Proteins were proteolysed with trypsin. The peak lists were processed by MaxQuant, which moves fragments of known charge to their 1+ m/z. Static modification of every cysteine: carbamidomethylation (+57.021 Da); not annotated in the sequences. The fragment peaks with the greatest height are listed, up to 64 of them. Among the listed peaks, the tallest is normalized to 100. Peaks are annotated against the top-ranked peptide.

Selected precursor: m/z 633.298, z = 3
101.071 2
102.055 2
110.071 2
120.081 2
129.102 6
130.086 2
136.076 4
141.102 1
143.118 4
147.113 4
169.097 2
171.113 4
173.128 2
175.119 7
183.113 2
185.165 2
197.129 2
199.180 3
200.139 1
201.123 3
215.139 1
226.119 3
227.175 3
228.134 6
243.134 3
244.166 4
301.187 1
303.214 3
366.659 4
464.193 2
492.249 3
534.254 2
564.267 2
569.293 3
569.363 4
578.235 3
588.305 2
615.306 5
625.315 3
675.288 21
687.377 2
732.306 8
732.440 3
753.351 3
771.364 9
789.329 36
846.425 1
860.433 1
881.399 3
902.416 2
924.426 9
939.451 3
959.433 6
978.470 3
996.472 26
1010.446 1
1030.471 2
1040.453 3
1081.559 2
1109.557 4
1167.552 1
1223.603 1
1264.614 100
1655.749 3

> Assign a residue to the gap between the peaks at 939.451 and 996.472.
For a gap of 57.021, the match is glycine (G), with residue mass 57.021.

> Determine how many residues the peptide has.
Its length is 17 residues.

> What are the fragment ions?
a_1 (102.06), internal-PA-28 (141.10), internal-GL-28 (143.12), internal-PA (169.10), internal-GL (171.11), y_1 (175.12), internal-LN-28 (200.14), a_2 (215.14), internal-PAG (226.12), internal-LN (228.13), b_2 (243.13), y_6^2+ (366.66), y_3 (464.19), y_11^2+ (564.27), y_4 (578.24), y_5 (675.29), y_6 (732.31), b_6-18 (753.35), b_6 (771.36), y_7 (789.33), y_8 (902.42), b_8 (939.45), y_9 (959.43), b_9-18 (978.47), b_9 (996.47), y_10 (1030.47), a_10 (1081.56), b_10 (1109.56), b_12 (1223.60), y_15 (1655.75)

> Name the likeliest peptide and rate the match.
ELNREEPAGLGGPNCER (0.99)

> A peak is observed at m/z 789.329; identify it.
At m/z 789.329 the ion is y_7, which denotes the last 7 residues (GGPNCER), charge 1+.

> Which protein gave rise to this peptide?
Uncharacterized protein LOC104214688 isoform X1 (LOC104214688, A0A1U7VK44, Nicotiana sylvestris), residues 177 to 193 (not unique: other genes encoding it, 4).

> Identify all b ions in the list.
b2, b6, b8, b9, b10 and b12.

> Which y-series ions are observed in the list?
y1, y3, y4, y5, y6, y7, y8, y9, y10, y11 and y15.